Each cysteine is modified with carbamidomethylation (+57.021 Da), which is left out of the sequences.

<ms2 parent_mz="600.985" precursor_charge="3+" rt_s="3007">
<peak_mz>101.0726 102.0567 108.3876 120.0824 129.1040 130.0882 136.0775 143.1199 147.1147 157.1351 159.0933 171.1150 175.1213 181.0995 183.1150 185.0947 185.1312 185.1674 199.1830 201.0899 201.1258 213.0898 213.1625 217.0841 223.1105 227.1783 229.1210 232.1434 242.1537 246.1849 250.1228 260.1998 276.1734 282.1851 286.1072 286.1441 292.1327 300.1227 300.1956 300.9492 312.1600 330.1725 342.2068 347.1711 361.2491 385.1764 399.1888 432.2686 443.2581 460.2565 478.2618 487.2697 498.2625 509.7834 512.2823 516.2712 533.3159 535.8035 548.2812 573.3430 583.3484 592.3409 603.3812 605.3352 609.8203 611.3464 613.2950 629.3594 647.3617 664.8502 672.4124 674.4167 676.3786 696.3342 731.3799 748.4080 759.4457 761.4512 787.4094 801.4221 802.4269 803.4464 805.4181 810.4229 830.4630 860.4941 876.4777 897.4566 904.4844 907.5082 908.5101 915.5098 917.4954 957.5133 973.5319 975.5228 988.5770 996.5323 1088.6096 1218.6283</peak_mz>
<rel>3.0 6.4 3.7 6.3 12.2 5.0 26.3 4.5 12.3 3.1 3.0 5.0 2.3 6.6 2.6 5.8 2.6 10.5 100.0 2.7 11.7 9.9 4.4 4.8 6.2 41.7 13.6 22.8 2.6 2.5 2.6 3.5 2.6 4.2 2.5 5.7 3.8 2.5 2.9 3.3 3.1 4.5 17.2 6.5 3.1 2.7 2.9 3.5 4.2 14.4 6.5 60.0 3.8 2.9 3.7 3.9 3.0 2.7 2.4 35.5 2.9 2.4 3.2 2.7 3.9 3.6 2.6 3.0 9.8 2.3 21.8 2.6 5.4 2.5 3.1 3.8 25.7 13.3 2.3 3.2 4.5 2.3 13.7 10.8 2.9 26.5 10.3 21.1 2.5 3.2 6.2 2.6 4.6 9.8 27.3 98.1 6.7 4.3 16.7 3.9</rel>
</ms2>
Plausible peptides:
1. FKESLAEVSYNTWVK: 0.90
PTMs: none; Explained intensity: 17%; Bond coverage: 11 of 14; Protein match: Chromosomal replication initiator protein DnaA (dnaA, A0AAW9K941); Taxon: Carnobacterium maltaromaticum; Measured neutral mass: 1799.933 Da
Interpreted peaks: 136.0775 -> Imm-Y | 897.4566 -> y7 | 805.4181 -> b7 | 147.1147 -> y1 | 129.1040 -> y1-H2O | 810.4229 -> y6 | 647.3617 -> y5 | 102.0567 -> Imm-E | 120.0824 -> Imm-F | 676.3786 -> b6 | 130.0882 -> y1-NH3 | 330.1725 -> b6-NH3^2 | 996.5323 -> y8 | 432.2686 -> y3 | 629.3594 -> y5-H2O | 159.0933 -> Imm-W | 533.3159 -> y4 | 605.3352 -> b5 | 276.1734 -> b2 | 246.1849 -> y2 | 904.4844 -> b8 | 787.4094 -> b7-H2O
Further peaks fit a co-eluting peptide: LLPDSAELTLK (2+), giving 227.1783 -> b2 | 260.1998 -> y2 | 361.2491 -> y3 | 603.3812 -> y5 | 674.4167 -> y6 | 761.4512 -> y7 | 876.4777 -> y8 | 973.5319 -> y9

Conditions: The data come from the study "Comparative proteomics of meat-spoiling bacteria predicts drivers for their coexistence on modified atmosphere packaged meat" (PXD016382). Proteolytic enzyme: trypsin. How were the spectra acquired? On Q Exactive HF-X, using HCD.